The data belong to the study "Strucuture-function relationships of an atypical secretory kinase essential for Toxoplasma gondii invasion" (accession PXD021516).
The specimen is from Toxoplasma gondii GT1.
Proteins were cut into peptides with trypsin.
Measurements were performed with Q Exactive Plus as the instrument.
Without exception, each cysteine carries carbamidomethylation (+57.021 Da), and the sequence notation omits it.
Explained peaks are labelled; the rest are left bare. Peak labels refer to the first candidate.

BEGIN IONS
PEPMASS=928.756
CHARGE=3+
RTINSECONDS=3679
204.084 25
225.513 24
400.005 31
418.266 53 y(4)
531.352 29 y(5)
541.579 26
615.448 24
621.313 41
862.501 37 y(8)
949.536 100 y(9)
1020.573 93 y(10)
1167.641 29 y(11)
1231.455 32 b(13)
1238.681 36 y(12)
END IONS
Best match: EGAAEQAGDDSAEEDAAFASMTVLSALK
Confidence in the match: 90%
PTMs: none
Monoisotopic mass: 2783.2443 Da
Matched intensity: 71%
Backbone bonds with an ion: 8 of 27
Protein match: Importin-beta N-terminal domain-containing protein (TGGT1_223540, S7UWB9)
Location: 648-675
Species: Toxoplasma gondii
Order not shown by the fragments: E1-E13, E14-A16, M21-V23, S25-K28